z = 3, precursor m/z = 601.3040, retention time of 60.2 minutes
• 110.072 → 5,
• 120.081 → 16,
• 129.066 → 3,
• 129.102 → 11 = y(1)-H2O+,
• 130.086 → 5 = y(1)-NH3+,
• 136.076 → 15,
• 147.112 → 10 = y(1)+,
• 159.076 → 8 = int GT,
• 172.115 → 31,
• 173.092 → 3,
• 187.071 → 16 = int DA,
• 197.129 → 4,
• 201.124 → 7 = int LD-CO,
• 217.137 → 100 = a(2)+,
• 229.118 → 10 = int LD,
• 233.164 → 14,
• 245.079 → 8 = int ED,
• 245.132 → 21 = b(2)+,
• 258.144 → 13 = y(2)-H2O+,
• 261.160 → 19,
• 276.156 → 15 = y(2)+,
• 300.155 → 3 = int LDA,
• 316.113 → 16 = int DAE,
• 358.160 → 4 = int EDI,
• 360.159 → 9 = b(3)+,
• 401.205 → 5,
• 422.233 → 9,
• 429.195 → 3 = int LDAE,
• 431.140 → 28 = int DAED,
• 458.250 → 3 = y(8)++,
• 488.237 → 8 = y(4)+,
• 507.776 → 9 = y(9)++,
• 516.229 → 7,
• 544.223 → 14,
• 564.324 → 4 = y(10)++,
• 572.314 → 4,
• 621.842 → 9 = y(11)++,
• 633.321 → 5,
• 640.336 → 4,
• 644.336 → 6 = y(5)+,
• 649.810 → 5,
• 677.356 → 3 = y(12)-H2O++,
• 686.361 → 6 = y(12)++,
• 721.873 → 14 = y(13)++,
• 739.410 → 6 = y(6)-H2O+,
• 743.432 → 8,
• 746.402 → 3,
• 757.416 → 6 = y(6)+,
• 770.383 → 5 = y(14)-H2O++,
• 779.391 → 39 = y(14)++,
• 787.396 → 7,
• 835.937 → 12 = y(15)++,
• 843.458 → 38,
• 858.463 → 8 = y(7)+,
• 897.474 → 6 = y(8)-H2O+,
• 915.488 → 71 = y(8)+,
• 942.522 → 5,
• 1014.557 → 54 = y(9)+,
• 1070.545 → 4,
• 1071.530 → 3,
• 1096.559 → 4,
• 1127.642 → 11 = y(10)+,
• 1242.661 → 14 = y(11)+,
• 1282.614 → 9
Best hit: MLDAEDIVGTLRPDEK
Reliability: 99%
Alternatives: n/a
Modifications: none | Molecular formula: C76H128N20O28S | Mass error: -1.4 ppm | Cleavages seen: 14 of 15 | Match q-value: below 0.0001 | Protein match: Actinin alpha 4 (Actn4, E9Q2W9) | Position in protein: 241-256

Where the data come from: Species listed for the study: Homo sapiens and Mus musculus. Conditions of this sample: strain: C57BL/6; material: cerebellum; genotype: wild type; extract: whole tissue lysate (8 M urea); method: Orbitrap Exploris 480. The digest was prepared with trypsin. These are HCD spectra.